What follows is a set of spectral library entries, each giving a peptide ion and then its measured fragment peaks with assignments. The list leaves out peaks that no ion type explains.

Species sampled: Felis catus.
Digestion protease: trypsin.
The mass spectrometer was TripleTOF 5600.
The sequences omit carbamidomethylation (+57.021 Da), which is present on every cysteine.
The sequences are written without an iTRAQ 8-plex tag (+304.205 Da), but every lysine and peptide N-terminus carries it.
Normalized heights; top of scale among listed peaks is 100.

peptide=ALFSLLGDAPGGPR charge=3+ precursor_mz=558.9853
155.08 4.9 [internal PG]
175.12 8.4 [y1]
212.11 9.2 [internal PGG]
255.14 14.8 [y2-NH3]
272.17 3.7 [y2]
286.14 6.2 [internal LGD]
305.21 11.9 [cleaved tag]
312.17 8.0 [y3-NH3]
369.19 3.7 [y4-NH3]
376.25 100.0 [b1]
386.22 12.4 [y4]
461.34 14.8 [a2]
466.24 16.7 [y5-NH3]
483.27 35.2 [y5]
489.33 72.1 [b2]
537.27 5.7 [y6-NH3]
554.31 86.7 [y6]
608.41 7.9 [a3]
636.40 31.4 [b3]
669.33 10.1 [y7]
705.42 64.6 [b4-H2O]
723.43 22.3 [b4]
726.35 58.0 [y8]
808.52 5.1 [a5]
818.50 10.9 [b5-H2O]
836.53 8.0 [b5]
839.44 17.9 [y9]
How sure: 99%